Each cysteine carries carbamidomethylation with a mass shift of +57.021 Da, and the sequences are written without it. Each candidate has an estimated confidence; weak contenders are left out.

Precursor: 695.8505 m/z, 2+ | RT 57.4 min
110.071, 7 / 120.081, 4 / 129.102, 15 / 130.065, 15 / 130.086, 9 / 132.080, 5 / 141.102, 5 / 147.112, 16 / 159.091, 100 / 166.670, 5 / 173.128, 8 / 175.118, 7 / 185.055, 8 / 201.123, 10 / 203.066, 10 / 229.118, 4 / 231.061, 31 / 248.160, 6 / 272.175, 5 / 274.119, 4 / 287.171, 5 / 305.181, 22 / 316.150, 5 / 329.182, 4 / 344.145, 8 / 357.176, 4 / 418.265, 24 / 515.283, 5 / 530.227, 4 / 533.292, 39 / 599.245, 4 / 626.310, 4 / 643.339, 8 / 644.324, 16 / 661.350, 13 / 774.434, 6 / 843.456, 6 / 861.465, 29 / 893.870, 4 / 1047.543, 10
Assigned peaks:
y1 +K	147.112
y2 +T	248.160
y3 +G	305.181
y4 +L	418.265
y5 +N[+0.9840]	533.292
y6 +Q	661.350
y7 +I	774.434
y8 +S	861.465
y9 +W	1047.543
b2 +DD	231.061
b3 +L	344.145
b4 +W	530.227
y1-H2O	129.102
y1-NH3	130.086
y3-H2O	287.171
y5-H2O	515.283
y6-H2O	643.339
y6-NH3	644.324
y8-H2O	843.456
b5-H2O	599.245
a2	203.066
a3	316.150
internal SI-CO	173.128
internal SI	201.123
internal DL	229.118
internal WS	274.119
internal SIQ	329.182
internal IQN[+0.9840]	357.176
W immonium	159.091
Suggested sequence: DDLWSIQN[+0.9840]LGTK
ID confidence: probable, 95%
Close rivals: n/a
PTMs: deamidation on N8; Monoisotopic mass: 1389.6776 Da; Explained intensity: 86%; Cleavages seen: 10 of 11

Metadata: Sample organism: Homo sapiens. Sample conditions: clinical group: histologically normal; time: adult; material: platelets; extract: basic reversed-phase peptide fractionation; method: basic reversed-phase fractionation, LTQ Orbitrap Velos; fraction: 06. Proteins were cut into peptides with trypsin. Fragmentation = HCD.